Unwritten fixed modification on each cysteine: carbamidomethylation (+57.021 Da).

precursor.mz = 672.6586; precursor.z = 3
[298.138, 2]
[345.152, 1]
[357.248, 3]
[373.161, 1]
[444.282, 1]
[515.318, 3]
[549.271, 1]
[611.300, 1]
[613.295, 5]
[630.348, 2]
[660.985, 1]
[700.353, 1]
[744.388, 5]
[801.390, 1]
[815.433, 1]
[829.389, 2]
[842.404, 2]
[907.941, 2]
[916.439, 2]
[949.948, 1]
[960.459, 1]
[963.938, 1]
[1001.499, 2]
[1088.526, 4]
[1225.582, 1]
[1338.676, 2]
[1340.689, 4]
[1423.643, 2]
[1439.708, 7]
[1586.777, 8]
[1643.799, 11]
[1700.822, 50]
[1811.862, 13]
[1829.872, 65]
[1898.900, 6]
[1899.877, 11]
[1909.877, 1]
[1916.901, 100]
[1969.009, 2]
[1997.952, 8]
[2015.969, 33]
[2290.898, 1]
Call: VSEGGFTLHSGEANDASPLK
Assignment confidence: confident, 99%
Alternative assignments: none
Calculated mass: 2014.9596 Da
Mass error: -2.8 ppm
Matched intensity: 91%
Bonds covered: 16 of 19
Source protein: Starch-binding associating with outer membrane (SAMN05444388_101739, A0A1M5H851)
Position in protein: 250-269
Observed mass: 2014.954 Da
Residues whose order the peaks leave open: G11-E12, P18-K20
Peak labels: b3-H2O (298.138), y3 (357.248), y4 (444.282), y5 (515.318), y12(2+) (613.295), y6 (630.348), y7 (744.388), y8 (815.433), y17-NH3(2+) (842.404), y19-H2O(2+) (949.948), y10 (1001.499), y11 (1088.526), y12 (1225.582), y13 (1338.676), y14 (1439.708), y15 (1586.777), y16 (1643.799), y17 (1700.822), y18-H2O (1811.862), y18 (1829.872), y19-H2O (1898.900), y19-NH3 (1899.877), y19 (1916.901), prec (2015.969)

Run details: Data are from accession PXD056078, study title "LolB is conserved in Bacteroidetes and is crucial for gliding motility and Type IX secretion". The sample derives from Flavobacterium johnsoniae. Digestion was done with trypsin. What were the spectra measured on? timsTOF Pro.